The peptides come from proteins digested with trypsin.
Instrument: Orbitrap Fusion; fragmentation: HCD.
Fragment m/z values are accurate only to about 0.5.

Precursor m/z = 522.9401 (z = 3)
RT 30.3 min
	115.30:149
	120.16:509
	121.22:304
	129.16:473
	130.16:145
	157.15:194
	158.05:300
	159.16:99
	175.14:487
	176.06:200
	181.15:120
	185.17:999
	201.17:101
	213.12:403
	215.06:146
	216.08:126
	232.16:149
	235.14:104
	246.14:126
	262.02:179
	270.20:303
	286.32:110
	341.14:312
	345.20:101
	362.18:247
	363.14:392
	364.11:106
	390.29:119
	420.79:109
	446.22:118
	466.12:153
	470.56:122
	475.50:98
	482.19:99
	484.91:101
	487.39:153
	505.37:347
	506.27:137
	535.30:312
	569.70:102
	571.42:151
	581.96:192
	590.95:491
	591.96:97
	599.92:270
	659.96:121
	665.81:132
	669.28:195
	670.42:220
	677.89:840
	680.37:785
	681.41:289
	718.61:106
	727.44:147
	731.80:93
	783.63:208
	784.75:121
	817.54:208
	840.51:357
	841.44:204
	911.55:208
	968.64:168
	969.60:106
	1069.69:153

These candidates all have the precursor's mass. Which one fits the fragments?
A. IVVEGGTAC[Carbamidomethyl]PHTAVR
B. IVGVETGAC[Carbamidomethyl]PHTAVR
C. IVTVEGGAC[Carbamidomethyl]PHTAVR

B fits best. Matched fragment ions of the b and y series: 14 for A, 17 for B and 13 for C.

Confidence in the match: 0.99
Matched peaks:
- a2, 185.17
- y13^2, 677.89
- y6, 680.37
- y1, 175.14
- b2, 213.12
- y7, 840.51
- y10^2, 535.30
- b3, 270.20
- y6 isotope, 681.41
- y11^2, 599.92
- y8, 911.55
- y7 isotope, 841.44
- y1-H2O, 157.15
- y9, 968.64
- b8 or y14^2, 727.44
- y4, 446.22
- y7^2, 420.79
- y9 isotope, 969.60
- y9^2, 484.91
- y3, 345.20